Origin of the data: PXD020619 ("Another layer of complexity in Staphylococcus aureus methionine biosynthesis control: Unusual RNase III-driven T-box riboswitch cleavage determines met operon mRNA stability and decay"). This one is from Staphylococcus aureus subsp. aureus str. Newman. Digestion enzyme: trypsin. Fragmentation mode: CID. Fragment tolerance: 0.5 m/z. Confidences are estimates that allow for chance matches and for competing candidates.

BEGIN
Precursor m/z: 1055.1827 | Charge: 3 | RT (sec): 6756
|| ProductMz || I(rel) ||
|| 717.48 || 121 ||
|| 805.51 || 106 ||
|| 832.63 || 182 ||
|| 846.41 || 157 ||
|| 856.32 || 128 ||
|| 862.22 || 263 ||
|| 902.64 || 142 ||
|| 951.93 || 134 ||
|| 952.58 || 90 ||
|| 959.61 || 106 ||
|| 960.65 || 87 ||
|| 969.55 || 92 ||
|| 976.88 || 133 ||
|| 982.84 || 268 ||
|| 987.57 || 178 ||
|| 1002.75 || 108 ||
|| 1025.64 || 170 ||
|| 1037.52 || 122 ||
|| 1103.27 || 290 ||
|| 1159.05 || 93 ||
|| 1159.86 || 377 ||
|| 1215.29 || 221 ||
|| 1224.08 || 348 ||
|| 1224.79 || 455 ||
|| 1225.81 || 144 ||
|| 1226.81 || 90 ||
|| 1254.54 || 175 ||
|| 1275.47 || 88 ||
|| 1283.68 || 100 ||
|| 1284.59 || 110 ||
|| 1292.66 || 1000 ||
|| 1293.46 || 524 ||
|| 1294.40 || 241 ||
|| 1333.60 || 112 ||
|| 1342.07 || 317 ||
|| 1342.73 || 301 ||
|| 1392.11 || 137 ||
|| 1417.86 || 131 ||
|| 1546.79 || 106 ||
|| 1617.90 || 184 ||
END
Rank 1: FAYVVHELSNTVSVAEYNDGK[Label:13C(6)15N(2)]FEELER[Label:13C(6)15N(4)]
Assignment confidence: 99%
PTMs: a heavy SILAC label on K21 and a heavy SILAC label on R27
Calculated monoisotopic mass: 3162.5265 Da
Intensity explained: 57%
Bonds covered: 14 of 26
Source protein: Uncharacterized protein SAV1921 (SAV1921, Q99SW6)
Protein's organism: Staphylococcus aureus
Order taken from the database: F1-A2, S9-N10, S13-E16, N18-D19, G20-K21, F22-R27
Identified fragments:
mz,ion
832.63,y6
1025.64,y8
1254.54,y10
1417.86,y11
902.64,y15²⁺
951.93,y16²⁺
1002.75,y17²⁺
1103.27,y19²⁺
1159.86,y20²⁺
1224.08,y21²⁺
1292.66,y22²⁺
1342.07,y23²⁺
1392.11,y24²⁺
982.84,y25³⁺
717.48,b6
846.41,b7
959.61,b8
1215.29,y21-H2O²⁺
1546.79,y12 or b14
1617.90,b15 or y13